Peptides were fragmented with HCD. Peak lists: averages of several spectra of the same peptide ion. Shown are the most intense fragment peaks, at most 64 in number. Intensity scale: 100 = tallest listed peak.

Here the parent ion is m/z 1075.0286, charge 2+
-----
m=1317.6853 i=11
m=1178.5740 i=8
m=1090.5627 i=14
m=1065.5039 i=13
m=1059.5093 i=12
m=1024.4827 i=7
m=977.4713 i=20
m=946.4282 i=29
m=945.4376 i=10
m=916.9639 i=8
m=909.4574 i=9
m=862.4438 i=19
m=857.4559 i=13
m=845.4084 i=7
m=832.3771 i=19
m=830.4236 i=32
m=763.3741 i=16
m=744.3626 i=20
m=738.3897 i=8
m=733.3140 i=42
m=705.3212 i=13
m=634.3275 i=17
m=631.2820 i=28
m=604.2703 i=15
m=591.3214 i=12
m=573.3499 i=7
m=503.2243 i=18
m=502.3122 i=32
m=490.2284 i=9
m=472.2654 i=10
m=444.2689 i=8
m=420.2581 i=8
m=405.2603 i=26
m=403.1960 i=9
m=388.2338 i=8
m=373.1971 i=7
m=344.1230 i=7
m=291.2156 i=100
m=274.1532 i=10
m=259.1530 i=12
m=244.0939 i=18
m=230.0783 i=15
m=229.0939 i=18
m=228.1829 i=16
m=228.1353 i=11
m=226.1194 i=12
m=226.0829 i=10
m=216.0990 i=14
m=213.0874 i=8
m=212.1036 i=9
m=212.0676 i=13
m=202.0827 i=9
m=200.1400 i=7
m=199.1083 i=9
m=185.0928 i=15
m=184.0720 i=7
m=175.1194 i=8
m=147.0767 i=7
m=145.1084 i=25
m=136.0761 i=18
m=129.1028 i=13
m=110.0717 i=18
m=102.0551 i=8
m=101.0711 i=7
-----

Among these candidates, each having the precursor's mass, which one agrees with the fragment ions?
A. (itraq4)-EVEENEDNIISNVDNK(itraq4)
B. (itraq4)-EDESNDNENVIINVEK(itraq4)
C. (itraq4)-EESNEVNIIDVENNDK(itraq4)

C. Ion types: b and y; matched: 4 for A, 3 for B and 16 for C.

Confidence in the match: high, 98%
Interpreted peaks:
102.0551	immonium E
145.1084	tag ion
184.0720	internal SN-H2O
200.1400	internal NI-CO
202.0827	internal SN
216.0990	internal NE-CO
226.0829	internal NE-H2O
228.1353	internal NI
229.0939	internal NN
230.0783	internal ND
244.0939	internal NE
274.1532	b1
291.2156	y1
344.1230	internal NND
388.2338	y2-H2O
403.1960	b2
490.2284	b3
604.2703	b4
634.3275	y4
705.3212	a5
733.3140	b5
763.3741	y5
830.4236	y13(2+)
832.3771	b6
845.4084	y6-NH3
862.4438	y6
946.4282	b7
977.4713	y7
1059.5093	b8
1090.5627	y8
1317.6853	y10